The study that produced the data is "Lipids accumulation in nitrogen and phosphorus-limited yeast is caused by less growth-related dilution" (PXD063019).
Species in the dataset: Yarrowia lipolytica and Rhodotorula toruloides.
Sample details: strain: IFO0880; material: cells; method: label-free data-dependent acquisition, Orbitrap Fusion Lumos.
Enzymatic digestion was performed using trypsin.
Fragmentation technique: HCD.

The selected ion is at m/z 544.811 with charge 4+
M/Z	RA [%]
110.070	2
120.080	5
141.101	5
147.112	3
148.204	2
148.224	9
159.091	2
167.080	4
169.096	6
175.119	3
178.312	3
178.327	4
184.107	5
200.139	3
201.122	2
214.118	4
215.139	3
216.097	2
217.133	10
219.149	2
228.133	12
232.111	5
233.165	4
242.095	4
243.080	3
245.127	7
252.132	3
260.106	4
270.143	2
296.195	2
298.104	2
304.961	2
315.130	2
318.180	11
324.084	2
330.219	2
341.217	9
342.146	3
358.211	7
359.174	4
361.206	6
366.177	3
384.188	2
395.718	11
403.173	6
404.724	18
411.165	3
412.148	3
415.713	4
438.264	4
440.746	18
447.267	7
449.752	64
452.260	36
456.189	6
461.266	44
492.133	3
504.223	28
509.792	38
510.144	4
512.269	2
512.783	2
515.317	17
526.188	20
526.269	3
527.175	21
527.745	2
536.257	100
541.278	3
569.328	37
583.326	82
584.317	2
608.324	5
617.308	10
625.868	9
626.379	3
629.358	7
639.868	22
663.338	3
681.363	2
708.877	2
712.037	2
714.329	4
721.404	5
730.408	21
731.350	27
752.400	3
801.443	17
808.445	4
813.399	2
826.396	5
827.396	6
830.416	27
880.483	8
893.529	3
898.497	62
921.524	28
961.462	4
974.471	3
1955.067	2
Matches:
1. RVSQHLSLPFLPATNPSLAK, probability 99%
Elemental formula: C99H162N28O27
Matched intensity: 57%
Bond coverage: 13 of 19
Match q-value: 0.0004
Measured neutral mass: 2175.215 Da
Fragment ions: imm. H (110.070) | b(2)-NH3^2 (120.080) | PA-CO internal (141.101) | y(1) (147.112) | PA internal (169.096) | y(2)-H2O (200.139) | y(2)-NH3 (201.122) | SQ internal (216.097) | PF-CO internal (217.133) | PF internal (245.127) | PAT-H2O internal (252.132) | PAT internal (270.143) | LPF internal (358.211) | b(6)^2 (361.206) | PATN internal (384.188) | b(7)-H2O^2 (395.718) | b(7)^2 (404.724) | y(9)-H2O^2 (440.746) | y(9)^2 (449.752) | b(8)-H2O^2 (452.260) | b(8)^2 (461.266) | b(9)^2 (509.792) | y(5) (515.317) | y(16)^3 (569.328) | b(10)^2 (583.326) | b(5) (608.324) | y(6) (629.358) | b(11)^2 (639.868) | b(6) (721.404) | y(7) (730.408) | y(8) (801.443) | b(7) (808.445) | y(9)-H2O (880.483) | a(8) (893.529) | y(9) (898.497) | b(8) (921.524)